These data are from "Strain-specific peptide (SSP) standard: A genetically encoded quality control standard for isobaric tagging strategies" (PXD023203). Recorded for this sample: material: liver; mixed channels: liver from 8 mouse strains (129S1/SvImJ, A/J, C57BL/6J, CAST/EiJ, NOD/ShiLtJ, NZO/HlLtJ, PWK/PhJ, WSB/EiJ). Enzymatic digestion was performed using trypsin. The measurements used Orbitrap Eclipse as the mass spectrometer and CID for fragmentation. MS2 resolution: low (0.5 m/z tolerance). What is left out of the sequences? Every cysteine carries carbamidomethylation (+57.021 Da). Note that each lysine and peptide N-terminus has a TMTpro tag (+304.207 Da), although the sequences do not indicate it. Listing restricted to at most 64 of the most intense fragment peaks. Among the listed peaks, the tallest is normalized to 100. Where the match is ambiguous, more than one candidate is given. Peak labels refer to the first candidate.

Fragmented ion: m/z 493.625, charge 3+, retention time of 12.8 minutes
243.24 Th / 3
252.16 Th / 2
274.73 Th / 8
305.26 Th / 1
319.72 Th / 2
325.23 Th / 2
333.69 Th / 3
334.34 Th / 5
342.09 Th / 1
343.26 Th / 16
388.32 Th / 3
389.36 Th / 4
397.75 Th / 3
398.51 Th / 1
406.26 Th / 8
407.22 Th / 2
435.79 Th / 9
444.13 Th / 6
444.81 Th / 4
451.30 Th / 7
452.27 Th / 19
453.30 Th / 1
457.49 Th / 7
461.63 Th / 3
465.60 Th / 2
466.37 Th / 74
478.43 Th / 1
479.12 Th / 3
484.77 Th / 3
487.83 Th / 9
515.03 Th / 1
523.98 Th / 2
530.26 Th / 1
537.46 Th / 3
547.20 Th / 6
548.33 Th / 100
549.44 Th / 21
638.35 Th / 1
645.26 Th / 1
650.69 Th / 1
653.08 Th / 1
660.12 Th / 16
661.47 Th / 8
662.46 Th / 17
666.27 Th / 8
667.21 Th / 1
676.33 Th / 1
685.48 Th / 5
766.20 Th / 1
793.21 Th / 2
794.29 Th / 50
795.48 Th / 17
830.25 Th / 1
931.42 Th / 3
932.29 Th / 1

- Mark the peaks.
    548.33 y2
  466.37 b5(2+)
  794.29 b4
  549.44 y2 isotope
  795.48 b4 isotope
  343.26 y3(2+)
  487.83 parent-H2O(3+)
  406.26 b1
  274.73 y2(2+)
  666.27 b3
  451.30 y1
  685.48 y3
  931.42 b5
  537.46 y6(2+)
  397.75 b4(2+)
  407.22 b1 isotope
  667.21 b3 isotope
  932.29 b5 isotope

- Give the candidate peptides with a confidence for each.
  TPYQHPK
Confidence: 99%